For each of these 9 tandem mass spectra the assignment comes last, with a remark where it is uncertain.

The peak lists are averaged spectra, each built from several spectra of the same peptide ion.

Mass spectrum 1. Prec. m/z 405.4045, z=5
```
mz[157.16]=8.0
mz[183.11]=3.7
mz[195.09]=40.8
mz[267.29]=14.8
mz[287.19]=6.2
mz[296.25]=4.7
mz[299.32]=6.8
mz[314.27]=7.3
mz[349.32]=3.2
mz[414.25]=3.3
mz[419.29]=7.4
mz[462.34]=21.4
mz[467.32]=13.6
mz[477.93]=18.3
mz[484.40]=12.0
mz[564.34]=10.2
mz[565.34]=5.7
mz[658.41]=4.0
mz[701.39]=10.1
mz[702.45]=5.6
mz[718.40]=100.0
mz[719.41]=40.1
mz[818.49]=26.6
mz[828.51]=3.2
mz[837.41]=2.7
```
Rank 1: YRVDIAFFGHVHNYER
Confidence: 0.90
PTMs: none
Chemical formula: C94H131N27O24
Residues the ladder does not order: Y1-V3, D4-G9, H10-N13, Y14-R16
Annotated peaks: 467.32 = y3; 477.93 = y7++; 419.29 = b3; 157.16 = y1-H2O; 287.19 = y2-NH3; 564.34 = y4-NH3; 701.39 = b6-NH3 or y5-NH3; 718.40 = y5 or b6

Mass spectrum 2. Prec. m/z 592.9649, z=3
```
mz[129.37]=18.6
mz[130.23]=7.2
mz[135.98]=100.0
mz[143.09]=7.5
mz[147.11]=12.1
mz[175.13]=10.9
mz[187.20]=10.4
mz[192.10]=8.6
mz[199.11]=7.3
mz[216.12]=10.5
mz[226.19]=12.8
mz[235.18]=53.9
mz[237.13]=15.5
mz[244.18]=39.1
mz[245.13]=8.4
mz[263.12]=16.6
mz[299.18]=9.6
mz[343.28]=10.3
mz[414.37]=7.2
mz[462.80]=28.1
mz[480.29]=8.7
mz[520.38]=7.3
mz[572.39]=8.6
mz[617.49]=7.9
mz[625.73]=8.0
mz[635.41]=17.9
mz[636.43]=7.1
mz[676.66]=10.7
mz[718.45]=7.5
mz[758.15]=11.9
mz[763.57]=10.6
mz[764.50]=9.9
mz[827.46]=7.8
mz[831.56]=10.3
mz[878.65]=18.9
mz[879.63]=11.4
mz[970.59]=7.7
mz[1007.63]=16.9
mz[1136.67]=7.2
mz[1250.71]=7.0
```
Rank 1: VYYTNEEN[Deamidated]GLLHVPK
Confidence: 0.99
PTMs: deamidation on N8
Chemical formula: C81H121N19O26
Residues the ladder does not order: V1-Y2, G9-L11
Annotated peaks: 147.11 = y1; 244.18 = y2; 343.28 = y3; 480.29 = y4; 763.57 = y7; 878.65 = y8; 1007.63 = y9; 1136.67 = y10; 1250.71 = y11; 625.73 = y11++; 676.66 = y12++; 758.15 = y13++; 263.12 = b2; 226.19 = y2-H2O; 235.18 = a2; 135.98 = imm Y; 879.63 = y8 13C

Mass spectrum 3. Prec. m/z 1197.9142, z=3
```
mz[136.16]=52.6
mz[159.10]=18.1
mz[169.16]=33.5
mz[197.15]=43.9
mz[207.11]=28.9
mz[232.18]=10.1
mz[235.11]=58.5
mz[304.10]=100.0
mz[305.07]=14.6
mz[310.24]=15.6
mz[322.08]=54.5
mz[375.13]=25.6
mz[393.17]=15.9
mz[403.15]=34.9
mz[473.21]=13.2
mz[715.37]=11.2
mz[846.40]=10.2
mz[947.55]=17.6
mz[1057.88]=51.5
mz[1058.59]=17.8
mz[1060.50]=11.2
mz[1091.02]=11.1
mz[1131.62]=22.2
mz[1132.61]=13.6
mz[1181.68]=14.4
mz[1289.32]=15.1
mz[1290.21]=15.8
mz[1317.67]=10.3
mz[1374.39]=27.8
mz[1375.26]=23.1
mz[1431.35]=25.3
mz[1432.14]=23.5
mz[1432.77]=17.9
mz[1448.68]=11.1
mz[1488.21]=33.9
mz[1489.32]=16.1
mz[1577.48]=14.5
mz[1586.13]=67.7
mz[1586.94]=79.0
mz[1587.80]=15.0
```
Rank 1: YASVPVIN[Deamidated]GLTDYNHPC[Carbamidomethyl]QIMADALTMLEQIGR
Confidence: 0.40
Other possibilities: YASVPVINGLTDYN[Deamidated]HPC[Carbamidomethyl]QIMADALTMLEQIGR (prob. 0.35); YASVPVINGLTDYNHPC[Carbamidomethyl]Q[Deamidated]IMADALTMLEQIGR (prob. 0.25)
Same sequence; the site is what is uncertain.
Annotated peaks (best match): 232.18 = y2; 473.21 = y4; 715.37 = y6; 846.40 = y7; 947.55 = y8; 1060.50 = y9; 1131.62 = y10; 1317.67 = y12; 1448.68 = y13; 1289.32 = y22++; 1374.39 = y24++; 1488.21 = y26++; 1586.13 = y28++; 1057.88 = y28+++; 235.11 = b2; 322.08 = b3; 1577.48 = y28-H2O++; 304.10 = b3-H2O; 403.15 = b4-H2O; 207.11 = a2; 393.17 = a4; 136.16 = imm Y; 1132.61 = y10 13C

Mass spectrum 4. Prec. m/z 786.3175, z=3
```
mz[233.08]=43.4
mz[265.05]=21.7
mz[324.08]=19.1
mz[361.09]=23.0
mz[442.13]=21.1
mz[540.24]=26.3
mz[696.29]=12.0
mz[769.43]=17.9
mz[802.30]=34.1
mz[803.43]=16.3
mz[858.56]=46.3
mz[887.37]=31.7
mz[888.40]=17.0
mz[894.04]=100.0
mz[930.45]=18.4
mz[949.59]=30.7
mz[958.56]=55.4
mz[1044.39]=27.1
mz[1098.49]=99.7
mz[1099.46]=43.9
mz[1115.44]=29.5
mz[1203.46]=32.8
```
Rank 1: YDYEAC[Carbamidomethyl]ESHSANQMMDHLR
Confidence: 0.90
PTMs: carbamidomethylation on C6
Chemical formula: C96H141N29O35S3
Residues the ladder does not order: Y1-Y3, C6-S10, D16-R19
Annotated peaks: 540.24 = y4; 802.30 = y6; 930.45 = y7; 1044.39 = y8; 1115.44 = y9; 858.56 = y14++; 894.04 = y15++; 958.56 = y16++; 442.13 = b3; 949.59 = y16-H2O++; 769.43 = b13-H2O++ or y13-H2O++; 803.43 = y6 13C

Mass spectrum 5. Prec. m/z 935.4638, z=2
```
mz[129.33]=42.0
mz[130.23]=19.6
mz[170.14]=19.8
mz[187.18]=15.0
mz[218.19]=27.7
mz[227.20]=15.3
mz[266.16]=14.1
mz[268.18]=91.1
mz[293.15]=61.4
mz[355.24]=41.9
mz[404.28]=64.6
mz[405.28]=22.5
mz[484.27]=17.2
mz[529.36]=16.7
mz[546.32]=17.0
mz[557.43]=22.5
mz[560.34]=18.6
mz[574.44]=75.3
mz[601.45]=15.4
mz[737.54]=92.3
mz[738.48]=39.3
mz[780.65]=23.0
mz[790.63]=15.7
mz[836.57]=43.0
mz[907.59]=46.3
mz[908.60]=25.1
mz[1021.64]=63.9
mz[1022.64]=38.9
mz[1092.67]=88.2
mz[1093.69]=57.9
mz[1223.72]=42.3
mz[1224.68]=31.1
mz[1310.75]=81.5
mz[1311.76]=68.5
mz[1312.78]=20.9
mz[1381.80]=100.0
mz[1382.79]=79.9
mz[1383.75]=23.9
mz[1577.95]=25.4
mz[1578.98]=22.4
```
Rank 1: YEPVASMANAVYGLWAK
Confidence: 0.99
PTMs: none
Chemical formula: C87H128N20O24S
Residues the ladder does not order: Y1-E2, P3-V4, G13-L14, A16-K17
Annotated peaks: 218.19 = y2; 404.28 = y3; 574.44 = y5; 737.54 = y6; 836.57 = y7; 907.59 = y8; 1021.64 = y9; 1092.67 = y10; 1223.72 = y11; 1310.75 = y12; 1381.80 = y13; 1577.95 = y15; 293.15 = b2; 560.34 = b5; 557.43 = y5-NH3; 780.65 = y15-H2O++; 405.28 = y3 13C; 738.48 = y6 13C; 908.60 = y8 13C; 1022.64 = y9 13C; 1093.69 = y10 13C; 1224.68 = y11 13C; 1311.76 = y12 13C; 1382.79 = y13 13C; 1578.98 = y15 13C

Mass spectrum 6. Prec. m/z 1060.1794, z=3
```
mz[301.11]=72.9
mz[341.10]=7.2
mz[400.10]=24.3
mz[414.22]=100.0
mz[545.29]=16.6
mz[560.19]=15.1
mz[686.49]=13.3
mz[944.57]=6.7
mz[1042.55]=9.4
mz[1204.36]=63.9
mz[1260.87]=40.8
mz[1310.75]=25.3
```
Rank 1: WNVC[Carbamidomethyl]VIGSHDLYEHPHINDLAYMPAVK
Confidence: 0.90
PTMs: carbamidomethylation on C4
Chemical formula: C144H212N38O40S2
Residues the ladder does not order: W1-N2, G7-P15, H16-Y22, P24-K27
Annotated peaks: 414.22 = y4; 545.29 = y5; 686.49 = y12++; 1204.36 = y21++; 1260.87 = y22++; 301.11 = b2; 400.10 = b3; 560.19 = b4

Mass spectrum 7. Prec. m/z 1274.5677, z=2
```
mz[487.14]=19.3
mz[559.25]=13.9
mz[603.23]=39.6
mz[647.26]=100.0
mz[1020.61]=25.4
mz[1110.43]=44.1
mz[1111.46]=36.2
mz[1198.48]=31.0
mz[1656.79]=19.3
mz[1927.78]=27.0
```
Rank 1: YSSLGLPSSSQDQSSSSSDAN[Deamidated]VSTR
Confidence: 0.50
Other possibilities: YSSLGLPSSSQ[Deamidated]DQSSSSSDANVSTR (prob. 0.05); another sequence or form (prob. 0.45)
Same sequence; the site is what is uncertain.
Annotated peaks (best match): 1198.48 = y12; 1656.79 = y16; 1927.78 = y19; 1020.61 = y20++; 559.25 = y5-H2O; 603.23 = b6-H2O

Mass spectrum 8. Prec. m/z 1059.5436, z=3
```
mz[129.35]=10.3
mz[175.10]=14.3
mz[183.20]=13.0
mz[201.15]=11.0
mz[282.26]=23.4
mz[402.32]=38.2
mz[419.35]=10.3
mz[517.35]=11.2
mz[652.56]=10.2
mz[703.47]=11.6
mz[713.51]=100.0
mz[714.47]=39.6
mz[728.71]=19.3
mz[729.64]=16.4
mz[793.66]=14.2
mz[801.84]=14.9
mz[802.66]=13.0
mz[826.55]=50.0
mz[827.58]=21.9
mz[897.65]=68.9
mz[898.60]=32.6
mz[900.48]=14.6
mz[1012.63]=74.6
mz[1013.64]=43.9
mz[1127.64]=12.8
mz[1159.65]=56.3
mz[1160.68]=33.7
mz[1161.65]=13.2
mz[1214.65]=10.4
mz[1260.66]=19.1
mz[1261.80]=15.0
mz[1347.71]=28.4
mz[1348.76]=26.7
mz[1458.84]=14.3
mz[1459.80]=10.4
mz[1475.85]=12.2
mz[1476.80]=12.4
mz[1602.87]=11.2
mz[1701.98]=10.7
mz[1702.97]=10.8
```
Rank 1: VTVFQQPHYLQNFVQSTFN[Deamidated]ALPVDQVR
Confidence: 0.98
PTMs: deamidation on N19
Chemical formula: C146H218N38O42
Residues the ladder does not order: V1-T2, V3-Q6, P7-N12, P22-V23, Q25-V26
Annotated peaks: 175.10 = y1; 402.32 = y3; 517.35 = y4; 713.51 = y6; 826.55 = y7; 897.65 = y8; 1012.63 = y9; 1159.65 = y10; 1260.66 = y11; 1347.71 = y12; 1475.85 = y13; 201.15 = b2; 703.47 = b6; 728.71 = b12++; 1602.87 = b13; 801.84 = b13++; 1701.98 = b14; 1458.84 = y13-NH3; 183.20 = b2-H2O; 282.26 = b3-H2O; 419.35 = a4; 714.47 = y6 13C; 827.58 = y7 13C; 898.60 = y8 13C; 1013.64 = y9 13C; 1160.68 = y10 13C; 1261.80 = y11 13C; 1348.76 = y12 13C; 1459.80 = y13-NH3 13C; 1476.80 = y13 13C; 1702.97 = b14 13C

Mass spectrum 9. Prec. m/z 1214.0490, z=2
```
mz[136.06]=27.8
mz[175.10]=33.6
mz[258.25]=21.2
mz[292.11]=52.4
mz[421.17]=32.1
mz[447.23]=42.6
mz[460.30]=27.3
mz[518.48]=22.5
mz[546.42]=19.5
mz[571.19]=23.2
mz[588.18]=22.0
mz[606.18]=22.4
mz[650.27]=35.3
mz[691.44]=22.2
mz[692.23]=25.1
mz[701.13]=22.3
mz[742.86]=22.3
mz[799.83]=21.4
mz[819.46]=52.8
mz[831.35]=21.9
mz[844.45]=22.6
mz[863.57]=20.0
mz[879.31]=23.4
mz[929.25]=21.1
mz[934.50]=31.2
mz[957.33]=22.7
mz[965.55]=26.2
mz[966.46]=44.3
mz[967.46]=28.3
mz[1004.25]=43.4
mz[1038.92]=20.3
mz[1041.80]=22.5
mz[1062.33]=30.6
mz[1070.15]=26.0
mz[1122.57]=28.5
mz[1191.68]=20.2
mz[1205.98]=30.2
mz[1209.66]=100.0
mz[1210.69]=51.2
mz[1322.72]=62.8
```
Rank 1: YQENDNDLLLSTSDKEDNGTR
Confidence: 0.99
PTMs: none
Chemical formula: C98H155N29O43
Residues the ladder does not order: Y1-Q2, N4-D5, N6-D7, T12-S13, E16-D17, N18-T20
Annotated peaks: 175.10 = y1; 447.23 = y4; 691.44 = y6; 819.46 = y7; 934.50 = y8; 1122.57 = y10; 1209.66 = y11; 1322.72 = y12; 1004.25 = y18++; 292.11 = b2; 421.17 = b3; 650.27 = b5; 879.31 = b7; 258.25 = y2-H2O; 1205.98 = parent-NH3++; 1210.69 = y11 13C

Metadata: The sample was sourced from Zea mays. Note that fragmentation was by HCD. MS2 resolution: low (0.5 m/z tolerance).